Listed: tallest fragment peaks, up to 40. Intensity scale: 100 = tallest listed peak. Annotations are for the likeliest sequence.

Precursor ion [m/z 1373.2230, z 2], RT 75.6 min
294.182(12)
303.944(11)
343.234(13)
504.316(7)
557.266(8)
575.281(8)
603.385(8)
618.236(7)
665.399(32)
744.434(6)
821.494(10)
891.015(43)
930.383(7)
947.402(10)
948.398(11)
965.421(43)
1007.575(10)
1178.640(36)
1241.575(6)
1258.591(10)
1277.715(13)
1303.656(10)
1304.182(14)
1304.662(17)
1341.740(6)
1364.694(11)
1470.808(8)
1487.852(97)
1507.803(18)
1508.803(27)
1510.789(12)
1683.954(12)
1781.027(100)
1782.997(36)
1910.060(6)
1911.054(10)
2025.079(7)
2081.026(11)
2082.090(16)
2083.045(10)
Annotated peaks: 343.234 -> y3 +PVK, 665.399 -> y6 +PPQ, 821.494 -> y7 +R, 1007.575 -> y8 +W, 1178.640 -> y10 +GN, 1277.715 -> y11 +V, 1487.852 -> y13 +PL, 744.434 -> y13++, 1683.954 -> y15 +PV, 1781.027 -> y16 +P, 891.015 -> y16++, 1910.060 -> y17 +E, 965.421 -> b9, 1258.591 -> b12 +PPV, 2081.026 -> b19, 1470.808 -> y13-NH3, 575.281 -> b6-H2O, 947.402 -> b9-H2O, 948.398 -> b9-NH3, 1241.575 -> b12-NH3, 1364.694 -> p-NH3++, 294.182 -> PPV internal, 504.316 -> PPVPL internal, 603.385 -> PPVPLV internal, 1911.054 -> y17 iso1
Plausible peptides: {"SLFSSAENEPPVPLVGNWRPPQPVK": "90%"}
Modified residues: none
Calculated mass: 2744.4286 Da
Precursor error: +1.0 ppm
Explained intensity: 72%
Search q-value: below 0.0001
Observed mass: 2744.431 Da

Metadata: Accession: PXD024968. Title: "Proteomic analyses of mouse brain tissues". Organism(s): Mus musculus. Digestion was done with trypsin. Instrument: Q Exactive HF (fragmentation by HCD).